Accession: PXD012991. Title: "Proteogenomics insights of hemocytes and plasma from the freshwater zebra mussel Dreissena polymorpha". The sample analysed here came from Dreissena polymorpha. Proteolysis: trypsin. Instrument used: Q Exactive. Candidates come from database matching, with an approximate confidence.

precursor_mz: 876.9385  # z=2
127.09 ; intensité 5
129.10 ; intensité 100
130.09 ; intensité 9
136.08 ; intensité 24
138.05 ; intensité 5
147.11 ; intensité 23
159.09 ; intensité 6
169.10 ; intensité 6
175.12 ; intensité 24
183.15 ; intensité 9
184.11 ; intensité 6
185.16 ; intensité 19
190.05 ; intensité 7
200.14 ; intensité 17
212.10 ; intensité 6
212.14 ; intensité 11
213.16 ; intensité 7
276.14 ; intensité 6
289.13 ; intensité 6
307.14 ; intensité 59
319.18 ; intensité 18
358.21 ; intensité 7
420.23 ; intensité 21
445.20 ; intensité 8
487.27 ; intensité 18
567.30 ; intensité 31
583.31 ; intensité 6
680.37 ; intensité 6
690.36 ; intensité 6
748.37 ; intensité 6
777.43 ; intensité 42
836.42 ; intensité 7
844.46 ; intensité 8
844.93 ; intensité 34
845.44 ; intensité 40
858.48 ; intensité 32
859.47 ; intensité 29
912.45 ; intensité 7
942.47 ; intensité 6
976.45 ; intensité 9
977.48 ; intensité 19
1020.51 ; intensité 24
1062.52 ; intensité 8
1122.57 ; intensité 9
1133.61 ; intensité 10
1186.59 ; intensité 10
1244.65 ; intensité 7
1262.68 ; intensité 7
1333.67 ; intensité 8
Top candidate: KM[Oxidation]TDQINEPIFLC[Carbamidomethyl]K
Estimated confidence: 99%
Chemical formula: C76H125N19O24S2; Monoisotopic mass: 1751.8586 Da; Error: +2.2 ppm; Intensity explained: 57%; Measured neutral mass: 1751.862 Da; Residues the ladder does not order: K1-M2, T3-Q5, N7-E8, P9-I10
Fragment assignments: [(129.10, "y1-18"), (130.09, "y1-17"), (147.11, "y1"), (212.14, "b2-64"), (276.14, "b2"), (289.13, "y2-18"), (307.14, "y2"), (358.21, "int PIF"), (420.23, "y3"), (567.30, "y4"), (777.43, "y6"), (844.93, "precursor-64(2+)"), (845.44, "precursor-64(2+) iso1"), (976.45, "b8"), (1020.51, "y8"), (1133.61, "y9"), (1186.59, "b10"), (1244.65, "y10-17"), (1333.67, "b11")]